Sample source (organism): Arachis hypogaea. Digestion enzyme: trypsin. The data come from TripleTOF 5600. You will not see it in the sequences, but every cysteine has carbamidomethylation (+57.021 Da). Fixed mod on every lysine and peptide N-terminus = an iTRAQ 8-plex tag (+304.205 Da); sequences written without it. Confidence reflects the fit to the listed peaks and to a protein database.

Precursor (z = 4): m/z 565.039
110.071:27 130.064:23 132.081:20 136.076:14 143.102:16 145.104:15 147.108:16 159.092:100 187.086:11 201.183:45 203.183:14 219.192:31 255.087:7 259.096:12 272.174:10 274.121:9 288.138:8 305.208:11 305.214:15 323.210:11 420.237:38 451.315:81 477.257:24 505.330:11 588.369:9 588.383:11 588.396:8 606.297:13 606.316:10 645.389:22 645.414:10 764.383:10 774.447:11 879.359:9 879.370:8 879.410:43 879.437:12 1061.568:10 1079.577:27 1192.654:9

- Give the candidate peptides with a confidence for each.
  1. N(deam)GETGDWIGTFEGHK (secure)

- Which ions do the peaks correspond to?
  * 110.071 = imm. H
* 159.092 = imm. W
* 305.208 = cleaved tag
* 420.237 = b(1)
* 451.315 = y(1)
* 477.257 = b(2)
* 588.383 = y(2)
* 606.297 = b(3)
* 645.389 = y(3)
* 764.383 = b(5)
* 774.447 = y(4)
* 879.410 = b(6)
* 1061.568 = y(7)-H2O
* 1079.577 = y(7)
* 1192.654 = y(8)

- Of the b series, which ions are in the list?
  b1, b2, b3, b5 and b6.